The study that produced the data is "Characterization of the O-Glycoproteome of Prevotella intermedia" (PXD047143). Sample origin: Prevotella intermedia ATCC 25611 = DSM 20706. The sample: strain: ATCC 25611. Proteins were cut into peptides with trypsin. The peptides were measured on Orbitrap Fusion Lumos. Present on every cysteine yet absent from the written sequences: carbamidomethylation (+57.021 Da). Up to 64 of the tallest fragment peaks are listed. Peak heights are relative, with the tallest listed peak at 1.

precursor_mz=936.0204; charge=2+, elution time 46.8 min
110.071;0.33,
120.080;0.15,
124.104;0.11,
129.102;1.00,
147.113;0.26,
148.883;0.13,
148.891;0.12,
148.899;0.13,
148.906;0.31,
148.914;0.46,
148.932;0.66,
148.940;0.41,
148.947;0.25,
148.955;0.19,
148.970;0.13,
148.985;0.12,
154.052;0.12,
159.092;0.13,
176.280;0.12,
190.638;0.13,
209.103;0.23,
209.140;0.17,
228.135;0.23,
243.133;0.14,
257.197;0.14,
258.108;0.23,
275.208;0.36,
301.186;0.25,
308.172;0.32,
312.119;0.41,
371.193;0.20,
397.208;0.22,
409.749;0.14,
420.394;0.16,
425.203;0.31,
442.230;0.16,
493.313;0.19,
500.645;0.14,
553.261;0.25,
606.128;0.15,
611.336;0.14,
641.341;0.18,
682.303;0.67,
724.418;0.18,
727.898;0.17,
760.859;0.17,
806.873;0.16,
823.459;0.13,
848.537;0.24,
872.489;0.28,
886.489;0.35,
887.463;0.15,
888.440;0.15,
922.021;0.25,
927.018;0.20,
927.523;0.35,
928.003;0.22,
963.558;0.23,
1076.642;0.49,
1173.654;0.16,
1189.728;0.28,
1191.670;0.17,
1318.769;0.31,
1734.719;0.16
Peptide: [-17.0265]-QAELQEILDKNIAFKK - 99%
PTMs: cyclisation to pyroglutamate on the N-terminus | Calculated mass: 1870.0200 Da | Intensity explained: 42% | Bonds covered: 10 of 15 | Order not shown by the fragments: Q1-E3, K10-I12, A13-F14
Fragment ions: 120.080 = immonium F; 129.102 = y1-H2O+; 147.113 = y1+; 257.197 = y2-H2O+; 275.208 = y2+; 312.119 = b3+; 371.193 = internal ELQ; 397.208 = a4+; 425.203 = b4+; 442.230 = internal AELQ; 493.313 = y4+; 553.261 = b5+; 682.303 = b6+; 848.537 = y7+; 927.018 = precursor-H2O++; 927.523 = precursor-H2O++ 13C; 963.558 = y8+; 1076.642 = y9+; 1189.728 = y10+; 1318.769 = y11+